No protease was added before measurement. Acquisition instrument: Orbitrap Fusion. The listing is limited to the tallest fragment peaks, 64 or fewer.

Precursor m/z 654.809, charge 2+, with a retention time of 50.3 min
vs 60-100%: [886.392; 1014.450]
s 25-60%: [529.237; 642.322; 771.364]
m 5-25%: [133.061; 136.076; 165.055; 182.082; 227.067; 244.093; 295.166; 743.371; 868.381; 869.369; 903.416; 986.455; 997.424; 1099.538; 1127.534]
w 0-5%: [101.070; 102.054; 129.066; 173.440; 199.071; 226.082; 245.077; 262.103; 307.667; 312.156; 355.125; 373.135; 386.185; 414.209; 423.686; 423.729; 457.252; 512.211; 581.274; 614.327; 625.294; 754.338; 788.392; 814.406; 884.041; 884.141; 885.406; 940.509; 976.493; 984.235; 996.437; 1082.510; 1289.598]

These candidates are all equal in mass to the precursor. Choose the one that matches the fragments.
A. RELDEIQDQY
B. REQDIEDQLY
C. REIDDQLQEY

Choose B, REQDIEDQLY.

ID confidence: almost certain, 99%
Marked peaks:
| m/z | ion |
|---|---|
| 1014.450 | b8 |
| 886.392 | b7 |
| 771.364 | b6 |
| 642.322 | b5 |
| 529.237 | b4 |
| 1099.538 | a9 |
| 182.082 | y1 |
| 986.455 | a8 |
| 136.076 | Y immonium |
| 1127.534 | b9 |
| 244.093 | int QD |
| 743.371 | a6 |
| 295.166 | y2 |
| 227.067 | int ED-H2O |
| 869.369 | b7-NH3 |
| 997.424 | b8-NH3 |
| 868.381 | b7-H2O |
| 355.125 | int EQD-H2O |
| 414.209 | b3 |
| 512.211 | b4-NH3 |
| 101.070 | Q immonium |
| 996.437 | b8-H2O |
| 245.077 | int ED |
| 102.054 | E immonium |
| 373.135 | int EQD |
| 754.338 | b6-NH3 |
| 386.185 | b6++ |
| 625.294 | b5-NH3 |
| 614.327 | a5 |